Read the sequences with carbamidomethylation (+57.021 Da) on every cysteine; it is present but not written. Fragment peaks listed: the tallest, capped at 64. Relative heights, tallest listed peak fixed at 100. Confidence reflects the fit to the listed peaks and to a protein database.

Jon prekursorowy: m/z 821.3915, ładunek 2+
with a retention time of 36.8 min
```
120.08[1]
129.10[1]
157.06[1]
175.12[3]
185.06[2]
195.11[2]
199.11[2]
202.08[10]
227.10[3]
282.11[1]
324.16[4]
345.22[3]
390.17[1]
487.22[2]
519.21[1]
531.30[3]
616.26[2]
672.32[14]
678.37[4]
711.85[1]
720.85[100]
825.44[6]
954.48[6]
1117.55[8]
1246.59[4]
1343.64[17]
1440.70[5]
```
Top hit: SNPPEYEFFWGLR
Est. probability: 99%
Monoisotopic mass: 1640.7623 Da
Intensity explained: 99%
Species: Homo sapiens
Residues the ladder does not order: S1-N2, G11-L12
Fragment assignments:
- Imm-F, 120.08
- y1, 175.12
- b2-NH3, 185.06
- int PP, 195.11
- int PE-CO, 199.11
- b2, 202.08
- int PE, 227.10
- b3-NH3, 282.11
- int PPE, 324.16
- y3, 345.22
- int PEY, 390.17
- int PPEY, 487.22
- int PEYE, 519.21
- y4, 531.30
- int PPEYE, 616.26
- y10++, 672.32
- y5, 678.37
- y11-H2O++, 711.85
- y11++, 720.85
- y6, 825.44
- y7, 954.48
- y8, 1117.55
- y9, 1246.59
- y10, 1343.64
- y11, 1440.70

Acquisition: Sample from Homo sapiens. Recorded for this sample: strain: HEK293T; material: cells; treatment: MAGED2 wild type bait; genotype: MAGED2 wild type. The fragments were produced by HCD.